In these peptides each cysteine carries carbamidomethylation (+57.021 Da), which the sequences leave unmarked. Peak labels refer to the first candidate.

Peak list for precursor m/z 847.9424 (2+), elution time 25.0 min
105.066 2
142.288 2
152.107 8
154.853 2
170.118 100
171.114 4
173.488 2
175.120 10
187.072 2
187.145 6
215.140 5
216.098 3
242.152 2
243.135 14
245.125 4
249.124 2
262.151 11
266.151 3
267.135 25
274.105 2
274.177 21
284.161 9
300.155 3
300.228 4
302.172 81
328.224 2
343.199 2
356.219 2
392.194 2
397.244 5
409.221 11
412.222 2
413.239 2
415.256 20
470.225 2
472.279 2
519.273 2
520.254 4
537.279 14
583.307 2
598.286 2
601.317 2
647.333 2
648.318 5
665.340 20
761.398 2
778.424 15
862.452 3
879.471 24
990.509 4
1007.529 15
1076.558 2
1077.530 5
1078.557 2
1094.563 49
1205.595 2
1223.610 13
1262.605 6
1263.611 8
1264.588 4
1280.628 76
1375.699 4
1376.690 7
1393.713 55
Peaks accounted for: internal LG at 171.114, y1 at 175.120, internal GE at 187.072, internal TL-CO at 187.145, internal TL at 215.140, internal SQ at 216.098, internal LQ at 242.152, y2-NH3 at 245.125, y2 at 262.151, internal GES at 274.105, a2 at 274.177, b2-H2O at 284.161, internal LGE at 300.155, internal K[+86.0368]L-CO at 300.228, b2 at 302.172, internal K[+86.0368]L at 328.224, internal QTL at 343.199, y3-NH3 at 392.194, b3-H2O at 397.244, y3 at 409.221, b3 at 415.256, b4 at 472.279, y4-H2O at 519.273, y4-NH3 at 520.254, y4 at 537.279, b5-H2O at 583.307, b5 at 601.317, y5-H2O at 647.333, y5-NH3 at 648.318, y5 at 665.340, y6-NH3 at 761.398, y6 at 778.424, y7-NH3 at 862.452, y7 at 879.471, y8-NH3 at 990.509, y8 at 1007.529, y9-H2O at 1076.558, y9-NH3 at 1077.530, y9 at 1094.563, y10-H2O at 1205.595, y10 at 1223.610, y11-H2O at 1262.605, y11-NH3 at 1263.611, y11 at 1280.628, y12-H2O at 1375.699, y12-NH3 at 1376.690, y12 at 1393.713
Likeliest peptide: SK[+86.0368]LGESQTLQQFSR, probability 90%
PTMs: hydroxyisobutyrylation on K2
Elemental formula: C72H119N21O26
Calculated mass: 1693.8635 Da
Share of listed intensity explained: 76%
Cleavages seen: 12 of 13
Protein's organism: Mus musculus
Neutral mass: 1693.870 Da
Order not shown by the fragments: S1-K2

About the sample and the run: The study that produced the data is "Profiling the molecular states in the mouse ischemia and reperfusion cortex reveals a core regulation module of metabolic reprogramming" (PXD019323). The sample material stems from Mus musculus. Enzyme used for proteolysis: trypsin. Precursors were fragmented using HCD; instrument: Q Exactive Plus.